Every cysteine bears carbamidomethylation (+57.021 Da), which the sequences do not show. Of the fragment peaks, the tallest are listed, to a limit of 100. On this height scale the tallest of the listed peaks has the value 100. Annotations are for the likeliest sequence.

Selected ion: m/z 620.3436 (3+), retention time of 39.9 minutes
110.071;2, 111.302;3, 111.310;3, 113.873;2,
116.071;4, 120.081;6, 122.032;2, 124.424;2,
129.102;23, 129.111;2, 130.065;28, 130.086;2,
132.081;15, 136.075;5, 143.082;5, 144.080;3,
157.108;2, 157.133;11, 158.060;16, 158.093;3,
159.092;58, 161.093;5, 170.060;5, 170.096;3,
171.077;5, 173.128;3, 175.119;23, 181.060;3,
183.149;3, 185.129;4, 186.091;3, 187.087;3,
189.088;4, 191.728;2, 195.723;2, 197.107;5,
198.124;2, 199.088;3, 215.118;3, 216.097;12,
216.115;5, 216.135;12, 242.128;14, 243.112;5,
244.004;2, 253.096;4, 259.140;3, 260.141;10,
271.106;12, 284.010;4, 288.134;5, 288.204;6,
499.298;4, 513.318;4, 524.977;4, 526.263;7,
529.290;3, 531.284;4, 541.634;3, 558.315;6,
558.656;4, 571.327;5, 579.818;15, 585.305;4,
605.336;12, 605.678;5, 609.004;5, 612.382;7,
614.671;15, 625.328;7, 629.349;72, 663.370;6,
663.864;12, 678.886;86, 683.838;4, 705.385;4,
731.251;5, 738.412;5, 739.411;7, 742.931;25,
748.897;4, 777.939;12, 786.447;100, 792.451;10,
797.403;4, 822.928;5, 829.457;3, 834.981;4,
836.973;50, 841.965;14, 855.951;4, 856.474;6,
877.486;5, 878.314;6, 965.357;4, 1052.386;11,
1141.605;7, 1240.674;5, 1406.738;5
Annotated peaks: {"y1 +R": 175.119, "y4 +SYT": 526.263, "y5 +V": 625.328, "y6 +I": 738.412, "y8++ +YR": 529.290, "y9++ +T": 579.818, "y10++ +V": 629.349, "y11++ +V": 678.886, "y12++ +K": 742.931, "y13++ +S": 786.447, "y14++ +T": 836.973, "y14+++": 558.315, "b2 +WT": 288.134, "y1-H2O": 157.108, "y1-NH3": 158.093, "y2-NH3": 259.140, "y7-NH3": 877.486, "y9-NH3": 1141.605, "y10-NH3": 1240.674, "y13-NH3++": 777.939, "b5-NH3": 585.305, "a2": 260.141, "precursor-NH3+++": 614.671, "internal-TS-CO": 161.093, "internal-TS-H2O": 171.077, "internal-TS": 189.088, "internal-SK-H2O": 198.124, "internal-SK": 216.135, "Y immonium": 136.075, "W immonium": 159.092}
Best match: WTSKVVTYRIVSYTR [0.99]
Mods: none; Monoisotopic mass: 1858.0101 Da; Bond coverage: 11 of 14; Protein: Matrilysin (MMP7, P09237); Residues whose order the peaks leave open: Y8-R9, S12-T14

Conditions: Sample species: Homo sapiens. The digestion used trypsin. The technique used to fragment the peptides was HCD.